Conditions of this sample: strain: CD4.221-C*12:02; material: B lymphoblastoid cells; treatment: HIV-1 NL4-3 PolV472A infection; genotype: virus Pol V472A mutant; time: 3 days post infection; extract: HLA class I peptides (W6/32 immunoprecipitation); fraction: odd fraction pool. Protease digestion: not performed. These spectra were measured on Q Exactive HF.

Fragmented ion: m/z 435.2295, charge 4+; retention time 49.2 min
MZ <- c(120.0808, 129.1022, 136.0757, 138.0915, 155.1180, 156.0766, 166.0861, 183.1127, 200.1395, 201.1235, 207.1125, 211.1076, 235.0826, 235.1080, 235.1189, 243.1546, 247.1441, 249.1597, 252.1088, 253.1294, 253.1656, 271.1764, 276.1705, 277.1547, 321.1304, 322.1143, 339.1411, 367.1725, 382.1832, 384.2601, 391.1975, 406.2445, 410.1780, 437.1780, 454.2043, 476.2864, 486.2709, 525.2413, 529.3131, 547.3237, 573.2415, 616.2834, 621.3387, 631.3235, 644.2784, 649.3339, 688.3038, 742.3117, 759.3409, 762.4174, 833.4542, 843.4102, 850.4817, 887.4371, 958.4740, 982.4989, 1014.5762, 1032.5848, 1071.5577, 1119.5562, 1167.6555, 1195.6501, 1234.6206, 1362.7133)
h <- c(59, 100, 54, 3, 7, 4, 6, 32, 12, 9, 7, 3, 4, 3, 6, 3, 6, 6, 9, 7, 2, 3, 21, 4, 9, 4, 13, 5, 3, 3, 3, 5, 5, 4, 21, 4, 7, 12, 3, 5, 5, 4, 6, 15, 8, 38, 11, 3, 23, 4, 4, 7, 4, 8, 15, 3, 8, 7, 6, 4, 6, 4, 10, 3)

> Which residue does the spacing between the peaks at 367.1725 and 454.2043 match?
Delta = 87.0318; match: serine (S) (residue mass 87.0320).

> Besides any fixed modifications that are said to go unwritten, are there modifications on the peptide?
No modifications to list.

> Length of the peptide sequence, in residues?
Number of residues: 15.

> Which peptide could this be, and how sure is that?
EVFKYLAKAYASNHP (prob. 99%)

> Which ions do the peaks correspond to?
F immonium (120.0808), Y immonium (136.0757), int(AK) (200.1395), a2+ (201.1235), int(AY-CO) (207.1125), b2-H2O+ (211.1076), int(AY) (235.1080), y2-H2O+ (235.1189), int(VF) (247.1441), int(YL-CO) (249.1597), int(NH) (252.1088), y2+ (253.1294), int(AKA) (271.1764), int(FK) (276.1705), int(YL) (277.1547), int(SNH-H2O) (321.1304), int(SNH) (339.1411), y3+ (367.1725), int(LAKA) (384.2601), int(ASNH) (410.1780), y4-NH3+ (437.1780), y4+ (454.2043), int(KYLA) (476.2864), b4-H2O+ (486.2709), y5+ (525.2413), b5-H2O+ (649.3339), y6+ (688.3038), y7-NH3+ (742.3117), y7+ (759.3409), b6-H2O+ (762.4174), b7-H2O+ (833.4542), y8+ (887.4371), y9+ (958.4740), b9-H2O+ (1032.5848), y10+ (1071.5577), b10-H2O+ (1195.6501), y11+ (1234.6206), y12+ (1362.7133)

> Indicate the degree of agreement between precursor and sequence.
Calculated m/z: 435.2294; error: +0.2 ppm.